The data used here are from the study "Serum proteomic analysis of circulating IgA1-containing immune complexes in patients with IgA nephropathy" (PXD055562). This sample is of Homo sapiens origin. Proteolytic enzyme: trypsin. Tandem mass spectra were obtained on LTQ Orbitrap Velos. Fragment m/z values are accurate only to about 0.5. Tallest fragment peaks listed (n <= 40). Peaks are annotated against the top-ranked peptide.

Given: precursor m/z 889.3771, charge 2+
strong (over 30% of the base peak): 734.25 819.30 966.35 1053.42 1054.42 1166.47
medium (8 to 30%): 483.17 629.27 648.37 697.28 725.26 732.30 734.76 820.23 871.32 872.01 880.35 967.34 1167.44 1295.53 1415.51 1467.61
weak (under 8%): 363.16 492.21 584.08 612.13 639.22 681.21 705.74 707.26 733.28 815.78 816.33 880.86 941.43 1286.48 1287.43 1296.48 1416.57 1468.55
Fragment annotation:
* 363.16 = y3
* 483.17 = b4
* 492.21 = y4
* 612.13 = b5
* 629.27 = y5
* 639.22 = y11-H2O 2+
* 648.37 = y11 2+
* 697.28 = a6
* 705.74 = y12 2+
* 707.26 = b6-H2O
* 725.26 = b6
* 732.30 = y6
* 733.28 = y6 isotope
* 734.25 = y13 2+
* 816.33 = y14 2+
* 819.30 = y7
* 820.23 = y7 isotope
* 880.35 = parent-H2O 2+
* 941.43 = b8-H2O
* 966.35 = y8
* 967.34 = y8 isotope
* 1053.42 = y9
* 1054.42 = y9 isotope
* 1166.47 = y10
* 1167.44 = y10 isotope
* 1286.48 = b11
* 1287.43 = b11 isotope
* 1295.53 = y11
* 1296.48 = y11 isotope
* 1415.51 = b12
* 1416.57 = b12 isotope
* 1467.61 = y13
* 1468.55 = y13 isotope
Rank 1: FYGDEISFSCHETSR
Certainty: 99%
Next best: nothing close
PTMs: none; Share of listed intensity explained: 89%; Backbone bonds with an ion: 12 of 14; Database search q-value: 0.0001; Neutral mass: 1776.740 Da; Order taken from the database: T13-R15